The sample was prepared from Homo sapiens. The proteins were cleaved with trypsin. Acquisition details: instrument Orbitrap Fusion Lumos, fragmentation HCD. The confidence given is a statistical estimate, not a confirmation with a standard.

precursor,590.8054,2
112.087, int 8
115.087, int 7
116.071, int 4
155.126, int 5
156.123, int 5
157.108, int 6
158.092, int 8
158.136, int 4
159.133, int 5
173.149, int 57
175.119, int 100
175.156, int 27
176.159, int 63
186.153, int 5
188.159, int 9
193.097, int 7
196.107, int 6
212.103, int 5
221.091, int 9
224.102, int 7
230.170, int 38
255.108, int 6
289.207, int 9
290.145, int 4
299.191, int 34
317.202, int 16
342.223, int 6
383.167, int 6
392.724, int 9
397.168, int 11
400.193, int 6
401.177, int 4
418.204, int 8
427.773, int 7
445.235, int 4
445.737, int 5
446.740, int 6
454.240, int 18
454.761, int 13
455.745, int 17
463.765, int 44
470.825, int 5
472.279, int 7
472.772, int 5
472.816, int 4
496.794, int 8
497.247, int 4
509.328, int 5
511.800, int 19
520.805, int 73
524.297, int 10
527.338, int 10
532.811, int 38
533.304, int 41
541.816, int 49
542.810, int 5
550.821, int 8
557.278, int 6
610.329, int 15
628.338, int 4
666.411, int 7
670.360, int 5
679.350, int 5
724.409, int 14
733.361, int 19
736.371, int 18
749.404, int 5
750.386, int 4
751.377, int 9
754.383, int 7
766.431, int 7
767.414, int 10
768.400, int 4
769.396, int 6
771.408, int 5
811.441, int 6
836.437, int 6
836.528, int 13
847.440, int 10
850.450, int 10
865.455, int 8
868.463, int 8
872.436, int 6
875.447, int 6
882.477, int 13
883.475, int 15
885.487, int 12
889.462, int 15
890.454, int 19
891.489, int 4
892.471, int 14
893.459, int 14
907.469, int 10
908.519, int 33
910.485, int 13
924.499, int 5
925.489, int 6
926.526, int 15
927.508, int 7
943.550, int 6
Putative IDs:
  [+229.1629]-S[+79.9663]PIRQDR - 98%
Elemental formula: C43[13C]4H83N15[15N]O17P | Calculated mass: 1179.5964 Da | Explained intensity: 26% | Bonds covered: 4 of 6 | Protein match: Serine/arginine repetitive matrix protein 2 (SRRM2, Q9UQ35) | Protein's organism: Homo sapiens | Neutral mass: 1179.596 Da | Order taken from the database: P2-R4
What each peak is: 175.119 [y1]; 290.145 [y2]; 418.204 [y3]; 392.724 [y6^2]; 397.168 [b1]; 157.108 [y1-H2O]; 158.092 [y1-NH3]; 400.193 [y3-H2O]; 401.177 [y3-NH3]; 557.278 [y4-NH3]; 670.360 [y5-NH3]; 766.431 [y6-H2O]; 767.414 [y6-NH3]; 509.328 [b3-H3PO4]; 908.519 [b6-H3PO4]; 454.761 [b6-H3PO4^2]; 541.816 [parent-H3PO4^2]; 610.329 [int. PIRQD]; 112.087 [immonium R-NH3]; 230.170 [tag ion]